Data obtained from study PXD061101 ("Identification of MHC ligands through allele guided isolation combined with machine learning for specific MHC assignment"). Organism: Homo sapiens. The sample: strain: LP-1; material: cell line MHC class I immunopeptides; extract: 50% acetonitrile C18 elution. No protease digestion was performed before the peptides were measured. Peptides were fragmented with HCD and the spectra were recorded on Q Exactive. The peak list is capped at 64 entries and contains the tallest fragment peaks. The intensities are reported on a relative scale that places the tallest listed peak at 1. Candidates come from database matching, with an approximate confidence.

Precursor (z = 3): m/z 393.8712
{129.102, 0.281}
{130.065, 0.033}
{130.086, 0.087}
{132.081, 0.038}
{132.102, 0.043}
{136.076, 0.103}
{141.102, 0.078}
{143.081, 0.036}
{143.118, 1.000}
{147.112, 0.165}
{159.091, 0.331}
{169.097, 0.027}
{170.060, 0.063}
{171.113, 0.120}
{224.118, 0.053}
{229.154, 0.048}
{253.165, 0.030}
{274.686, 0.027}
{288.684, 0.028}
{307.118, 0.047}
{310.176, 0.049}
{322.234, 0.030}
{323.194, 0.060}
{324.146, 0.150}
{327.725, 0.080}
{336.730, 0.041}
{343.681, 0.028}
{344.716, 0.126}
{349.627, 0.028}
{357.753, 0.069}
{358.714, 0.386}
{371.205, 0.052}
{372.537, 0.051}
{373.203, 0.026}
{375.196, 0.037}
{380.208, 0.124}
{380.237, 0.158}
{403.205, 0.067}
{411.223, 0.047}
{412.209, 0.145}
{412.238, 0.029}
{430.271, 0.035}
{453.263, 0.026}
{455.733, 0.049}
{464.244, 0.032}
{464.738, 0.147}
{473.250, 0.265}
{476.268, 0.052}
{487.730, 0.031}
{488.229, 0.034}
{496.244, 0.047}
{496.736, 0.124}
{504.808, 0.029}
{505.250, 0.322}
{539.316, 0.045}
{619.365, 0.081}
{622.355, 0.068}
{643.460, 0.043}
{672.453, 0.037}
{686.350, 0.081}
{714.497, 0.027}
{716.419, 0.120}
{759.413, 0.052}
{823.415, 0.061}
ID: GLWHM(ox)KTYK, probability 0.99
Calculated mass: 1178.5907 Da; Precursor error: +0.9 ppm; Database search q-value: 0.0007; Residues whose order the peaks leave open: G1-L2
Peak assignments:
- 143.118: a2
- 159.091: immonium W
- 505.250: y7++
- 129.102: y1-H2O
- 473.250: y7-CH4SO++
- 147.112: y1
- 324.146: int. WH
- 412.209: y6++
- 380.208: y6-CH4SO++
- 496.736: y7-NH3++
- 171.113: b2
- 136.076: immonium Y
- 130.086: y1-NH3
- 686.350: y5
- 622.355: y5-CH4SO
- 403.205: y6-H2O++
- 823.415: y6
- 759.413: y6-CH4SO
- 372.537: precursor-CH4SO+++
- 310.176: y2
- 496.244: y7-H2O++
- 411.223: y3
- 539.316: y4
- 343.681: y5++